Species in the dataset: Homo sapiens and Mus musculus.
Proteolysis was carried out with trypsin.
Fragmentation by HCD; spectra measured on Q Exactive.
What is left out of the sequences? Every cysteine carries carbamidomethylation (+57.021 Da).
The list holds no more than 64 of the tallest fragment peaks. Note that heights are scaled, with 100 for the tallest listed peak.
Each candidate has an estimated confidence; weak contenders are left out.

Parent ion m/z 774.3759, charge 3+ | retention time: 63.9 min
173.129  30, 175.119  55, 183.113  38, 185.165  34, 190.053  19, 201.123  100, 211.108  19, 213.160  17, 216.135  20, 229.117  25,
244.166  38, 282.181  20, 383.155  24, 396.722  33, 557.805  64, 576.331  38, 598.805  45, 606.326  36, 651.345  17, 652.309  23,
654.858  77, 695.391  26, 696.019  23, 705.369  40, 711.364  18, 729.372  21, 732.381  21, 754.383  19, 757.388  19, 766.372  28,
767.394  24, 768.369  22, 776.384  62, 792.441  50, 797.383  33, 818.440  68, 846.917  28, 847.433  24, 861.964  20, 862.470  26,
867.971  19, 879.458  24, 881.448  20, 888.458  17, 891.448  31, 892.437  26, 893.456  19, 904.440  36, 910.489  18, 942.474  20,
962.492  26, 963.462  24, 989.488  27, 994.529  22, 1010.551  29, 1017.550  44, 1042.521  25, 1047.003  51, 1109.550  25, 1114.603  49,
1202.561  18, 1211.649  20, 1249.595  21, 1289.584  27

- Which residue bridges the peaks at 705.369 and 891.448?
  They sit 186.079 apart, and that matches tryptophan (W) (residue mass 186.079).

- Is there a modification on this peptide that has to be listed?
  No.

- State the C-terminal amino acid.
  The residue is arginine (R).

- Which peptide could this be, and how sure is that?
  1. EVDGLDVSKEGTEAWEAAMKR - confident

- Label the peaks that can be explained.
  201.123 [a2], 175.119 [y1], 1047.003 [y19++], 705.369 [y6], 576.331 [y5], 904.440 [y16++], 797.383 [y14++], 891.448 [y7], 846.917 [y15++], 989.488 [y18++], 962.492 [y8], 229.117 [b2], 383.155 [b4-H2O], 768.369 [prec-H2O+++], 1249.595 [y11], 211.108 [b2-H2O]